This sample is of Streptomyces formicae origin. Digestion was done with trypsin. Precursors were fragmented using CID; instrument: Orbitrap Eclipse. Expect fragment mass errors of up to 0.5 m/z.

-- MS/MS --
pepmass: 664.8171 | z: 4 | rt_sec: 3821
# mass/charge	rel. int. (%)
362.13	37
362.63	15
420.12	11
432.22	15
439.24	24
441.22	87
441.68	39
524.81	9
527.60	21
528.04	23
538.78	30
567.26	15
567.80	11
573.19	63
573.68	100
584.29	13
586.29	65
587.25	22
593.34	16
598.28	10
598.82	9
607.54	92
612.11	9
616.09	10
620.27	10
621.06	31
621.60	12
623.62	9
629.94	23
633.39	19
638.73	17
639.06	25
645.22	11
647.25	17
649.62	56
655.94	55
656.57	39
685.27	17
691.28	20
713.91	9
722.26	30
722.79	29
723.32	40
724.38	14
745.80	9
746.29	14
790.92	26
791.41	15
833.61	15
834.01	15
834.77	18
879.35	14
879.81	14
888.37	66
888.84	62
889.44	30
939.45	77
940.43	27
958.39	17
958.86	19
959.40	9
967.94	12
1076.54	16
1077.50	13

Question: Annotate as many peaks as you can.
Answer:
y3 +YTR: 439.24
y4 +F: 586.29
y5 +H: 723.32
y5^2+: 362.13
y7^2+ +GT: 441.22
y10^2+ +GND: 584.29
y12^2+ +IY: 722.26
y13^2+ +H: 790.92
y14^3+ +H: 573.68
b1 +(tmtpro)-D: 420.12
b3 +SL: 620.27
b6 +FGD: 939.45
b7 +H: 1076.54
b7^2+: 538.78
b8^2+ +H: 607.54
b13^2+: 888.37
y4 isotope: 587.25
y5 isotope: 724.38
b6 isotope: 940.43
b7 isotope: 1077.50

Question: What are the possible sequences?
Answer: (tmtpro)-DSLFGDHHIYGNDGTHFYTR (0.99)

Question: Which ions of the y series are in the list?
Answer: y3, y4, y5, y7, y10, y12, y13 and y14.

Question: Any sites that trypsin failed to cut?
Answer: The peptide contains none.

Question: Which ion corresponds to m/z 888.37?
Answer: m/z 888.37: b13^2+, the first 13 residues (DSLFGDHHIYGND), charge 2+.